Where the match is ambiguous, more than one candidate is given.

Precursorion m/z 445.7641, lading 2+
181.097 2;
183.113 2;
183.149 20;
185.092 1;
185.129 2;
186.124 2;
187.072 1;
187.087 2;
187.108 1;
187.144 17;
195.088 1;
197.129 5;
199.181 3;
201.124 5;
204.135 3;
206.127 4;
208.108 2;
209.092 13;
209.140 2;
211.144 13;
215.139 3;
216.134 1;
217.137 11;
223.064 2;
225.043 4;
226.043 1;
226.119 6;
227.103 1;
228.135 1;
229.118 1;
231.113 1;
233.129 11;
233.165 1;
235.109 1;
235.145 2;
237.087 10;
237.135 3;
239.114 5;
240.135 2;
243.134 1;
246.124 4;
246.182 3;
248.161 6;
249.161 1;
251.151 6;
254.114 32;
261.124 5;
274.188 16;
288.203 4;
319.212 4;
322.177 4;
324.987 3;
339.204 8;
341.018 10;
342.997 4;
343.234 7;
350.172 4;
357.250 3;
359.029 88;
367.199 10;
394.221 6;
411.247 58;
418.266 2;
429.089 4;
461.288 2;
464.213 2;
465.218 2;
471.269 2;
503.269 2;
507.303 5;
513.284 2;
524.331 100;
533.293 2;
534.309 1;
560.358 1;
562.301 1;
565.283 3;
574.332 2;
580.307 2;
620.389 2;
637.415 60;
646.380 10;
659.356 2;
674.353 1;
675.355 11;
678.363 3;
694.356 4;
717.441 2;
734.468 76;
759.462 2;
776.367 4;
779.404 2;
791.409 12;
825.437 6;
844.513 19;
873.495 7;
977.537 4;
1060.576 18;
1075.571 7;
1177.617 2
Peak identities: 183.149: internal PL-28, 209.140: internal HV-28, 211.144: internal PL, 226.119: a2, 237.087: b2-17, 237.135: internal HV, 251.151: internal LH, 254.114: b2, 274.188: y2, 319.212: y5^2, 339.204: a3, 350.172: b3-17, 367.199: b3, 394.221: y3-17, 411.247: y3, 461.288: internal PLLH, 507.303: y4-17, 524.331: y4, 560.358: internal PLLHV, 620.389: y5-17, 637.415: y5, 717.441: y6-17, 734.468: y6
First choice: (fo)-QPLLHVR [80%]

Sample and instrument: Derived from Saccharomyces cerevisiae. Strep-Tactin affinity pull-down eluates reduced (TCEP), alkylated (IAA), S-trap tryptic digestion, OASIS desalting; nano-LC C18 (50 cm) 90 min gradient, data-dependent HCD on Orbitrap Fusion Lumos. Sample details: material: affinity pull-down eluate. Enzyme: trypsin. Acquired on Orbitrap Fusion Lumos. Peaks come from MaxQuant's processed lists, in which most multiply charged fragments are given as 1+.